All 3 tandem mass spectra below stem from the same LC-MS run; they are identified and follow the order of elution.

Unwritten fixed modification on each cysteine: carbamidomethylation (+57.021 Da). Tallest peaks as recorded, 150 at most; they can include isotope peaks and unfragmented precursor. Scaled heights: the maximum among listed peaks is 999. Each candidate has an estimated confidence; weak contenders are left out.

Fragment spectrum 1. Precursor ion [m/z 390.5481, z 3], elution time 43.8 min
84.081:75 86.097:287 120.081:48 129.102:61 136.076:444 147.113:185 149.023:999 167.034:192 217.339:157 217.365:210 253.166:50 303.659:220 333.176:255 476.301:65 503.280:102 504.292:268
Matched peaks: y1 147.113; y3 333.176; y5 503.280; b4 504.292; y1-H2O 129.102; b2-NH3 253.166; a4 476.301; immonium K-NH3 84.081; immonium L/I 86.097; immonium F 120.081; immonium Y 136.076
Best candidate: LRFSYGLGEK (0.90)
Formula: C54H84N14O15 | Explained intensity: 51%

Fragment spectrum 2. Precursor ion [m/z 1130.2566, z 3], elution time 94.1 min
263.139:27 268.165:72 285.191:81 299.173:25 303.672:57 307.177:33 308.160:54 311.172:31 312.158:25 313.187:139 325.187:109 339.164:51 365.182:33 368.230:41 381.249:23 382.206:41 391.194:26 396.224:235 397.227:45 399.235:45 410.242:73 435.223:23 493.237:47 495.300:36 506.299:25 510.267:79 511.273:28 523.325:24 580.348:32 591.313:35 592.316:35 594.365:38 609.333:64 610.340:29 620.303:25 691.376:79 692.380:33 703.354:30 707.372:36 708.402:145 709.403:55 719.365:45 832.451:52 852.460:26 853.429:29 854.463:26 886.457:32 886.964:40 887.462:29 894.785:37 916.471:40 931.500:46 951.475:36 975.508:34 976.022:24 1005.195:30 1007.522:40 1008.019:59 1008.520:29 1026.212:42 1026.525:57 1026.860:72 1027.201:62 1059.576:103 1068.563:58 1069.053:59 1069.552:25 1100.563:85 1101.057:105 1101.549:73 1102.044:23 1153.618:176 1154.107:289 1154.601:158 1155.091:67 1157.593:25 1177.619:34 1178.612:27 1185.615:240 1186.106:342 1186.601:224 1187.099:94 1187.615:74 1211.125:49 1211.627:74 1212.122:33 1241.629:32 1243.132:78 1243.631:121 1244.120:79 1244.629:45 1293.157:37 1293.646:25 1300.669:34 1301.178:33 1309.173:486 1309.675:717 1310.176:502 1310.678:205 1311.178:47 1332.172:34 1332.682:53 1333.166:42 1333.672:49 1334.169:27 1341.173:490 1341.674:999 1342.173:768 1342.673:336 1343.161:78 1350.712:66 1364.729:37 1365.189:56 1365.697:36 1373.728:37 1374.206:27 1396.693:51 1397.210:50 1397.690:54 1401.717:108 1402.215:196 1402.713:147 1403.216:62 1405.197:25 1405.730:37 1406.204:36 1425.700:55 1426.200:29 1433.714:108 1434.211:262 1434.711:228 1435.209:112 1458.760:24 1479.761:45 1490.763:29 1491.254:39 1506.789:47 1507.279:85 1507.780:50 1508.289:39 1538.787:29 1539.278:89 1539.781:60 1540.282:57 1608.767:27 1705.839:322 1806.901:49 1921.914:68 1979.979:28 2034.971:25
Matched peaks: y6 703.354; y9 916.471; y12 1241.629; y17(2+) 886.457; y19(2+) 1007.522; y21(2+) 1100.563; y23(2+) 1185.615; y24(2+) 1243.132; y26(2+) 1341.173; y27(2+) 1405.197; y28(2+) 1433.714; y30(2+) 1538.787; b3 313.187; b4 410.242; b5 523.325; b6 580.348; b7 708.402; y17-CH4SO(2+) 854.463; y24-CH4SO(2+) 1211.125; y26-CH4SO(2+) 1309.173; y26-H2O(2+) 1332.172; y27-NH3(2+) 1396.693; y28-CH4SO(2+) 1401.717; y30-CH4SO(2+) 1506.789; b5-NH3 506.299; b7-NH3 691.376; a3 285.191; internal PLG 268.165; internal LGQ 299.173; internal VNP 311.172; internal PVD 312.158; internal NPL 325.187; internal NPLG 382.206; internal PLGQ 396.224; internal PLGQ+i 397.227; b7-NH3+i 692.380; b7+i 709.403; y17(2+)+i 886.964; y17(2+)+2i 887.462; y19(2+)+i 1008.019; y19(2+)+2i 1008.520; y21(2+)+i 1101.057; y21(2+)+2i 1101.549; y21(2+)+3i 1102.044; y24-CH4SO(2+)+i 1211.627; y24-CH4SO(2+)+2i 1212.122; y24(2+)+i 1243.631; y26-CH4SO(2+)+i 1309.675; y26-CH4SO(2+)+2i 1310.176; y26-CH4SO(2+)+3i 1310.678; y26-H2O(2+)+i 1332.682; y26(2+)+i 1341.674; y26(2+)+2i 1342.173; y26(2+)+3i 1342.673; y28-CH4SO(2+)+i 1402.215; y28-CH4SO(2+)+2i 1402.713; y28-CH4SO(2+)+3i 1403.216; y28(2+)+i 1434.211; y28(2+)+2i 1434.711; y28(2+)+3i 1435.209; y30-CH4SO(2+)+i 1507.279; y30-CH4SO(2+)+2i 1507.780; y30-CH4SO(2+)+3i 1508.289; y30(2+)+i 1539.278; y30(2+)+2i 1539.781; y30(2+)+3i 1540.282
Best candidate: VVNPLGQPVDGLGEIETTATRPVEAAAPGVM[+15.9949]QR (0.90)
Formula: C145H242N42O49S | Explained intensity: 64%

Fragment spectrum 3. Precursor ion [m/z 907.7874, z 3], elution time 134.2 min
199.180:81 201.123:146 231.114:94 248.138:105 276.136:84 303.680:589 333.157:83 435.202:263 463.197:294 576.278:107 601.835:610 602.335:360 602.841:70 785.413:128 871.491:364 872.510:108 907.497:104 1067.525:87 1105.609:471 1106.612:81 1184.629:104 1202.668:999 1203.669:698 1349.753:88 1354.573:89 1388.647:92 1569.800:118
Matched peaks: y9 871.491; y11 1105.609; y12 1202.668; y12(2+) 601.835; y13 1349.753; y15 1569.800; y15(2+) 785.413; b2 276.136; b3 333.157; b4-NH3 463.197; b5-NH3 576.278; a2 248.138; y12(2+)+i 602.335; y12(2+)+2i 602.841; y11+i 1106.612; y12+i 1203.669
Best candidate: QFGFLLEAMDYGFPPHGGLALGLDR (0.90)
Formula: C127H185N31O34S | Explained intensity: 73%

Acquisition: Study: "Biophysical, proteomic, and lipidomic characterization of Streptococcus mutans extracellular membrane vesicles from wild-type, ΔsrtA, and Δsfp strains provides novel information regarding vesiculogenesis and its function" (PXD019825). Sample: Streptococcus mutans serotype C. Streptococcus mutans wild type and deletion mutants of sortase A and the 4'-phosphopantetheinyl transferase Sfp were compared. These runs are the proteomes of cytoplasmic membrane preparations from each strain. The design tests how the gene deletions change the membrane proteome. Conditions of this sample: material: cytoplasmic membrane; medium: Terleckyj defined medium; genotype: wild type. Proteins were cut into peptides with trypsin. These spectra were measured on Q Exactive HF.